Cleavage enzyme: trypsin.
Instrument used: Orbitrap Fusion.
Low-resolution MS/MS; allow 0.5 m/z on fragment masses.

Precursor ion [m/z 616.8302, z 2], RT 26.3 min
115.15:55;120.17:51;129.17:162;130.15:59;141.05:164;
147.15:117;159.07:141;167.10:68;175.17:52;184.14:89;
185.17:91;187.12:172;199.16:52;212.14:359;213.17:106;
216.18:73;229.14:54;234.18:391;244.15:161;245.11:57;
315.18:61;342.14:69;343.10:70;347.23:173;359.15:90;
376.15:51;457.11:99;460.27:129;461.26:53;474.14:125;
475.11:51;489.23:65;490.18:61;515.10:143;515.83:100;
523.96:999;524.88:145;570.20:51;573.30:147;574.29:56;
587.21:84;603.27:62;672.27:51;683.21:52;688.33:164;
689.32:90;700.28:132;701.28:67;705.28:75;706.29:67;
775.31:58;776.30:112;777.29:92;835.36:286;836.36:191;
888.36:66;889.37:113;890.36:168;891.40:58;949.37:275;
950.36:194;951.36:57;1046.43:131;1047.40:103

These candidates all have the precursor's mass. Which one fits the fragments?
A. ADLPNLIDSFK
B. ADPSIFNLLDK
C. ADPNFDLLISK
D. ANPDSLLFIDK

Selected: C, ADPNFDLLISK. Matches (b and y ions) = 5 for A, 6 for B, 12 for C and 5 for D.

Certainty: near certain, 99%
Peak identities: 523.96 [y_9^2]; 234.18 [y_2]; 835.36 [y_7]; 949.37 [y_8]; 950.36 [y_8 iso1]; 836.36 [y_7 iso1]; 347.23 [y_3]; 187.12 [b_2]; 688.33 [y_6]; 129.17 [y_1-H2O]; 573.30 [y_5]; 159.07 [a_2]; 1046.43 [y_9]; 460.27 [y_4]; 147.15 [y_1]; 1047.40 [y_9 iso1]; 689.32 [y_6 iso1]; 216.18 [y_2-H2O]; 574.29 [y_5 iso1]; 461.26 [y_4 iso1]; 120.17 [immonium F]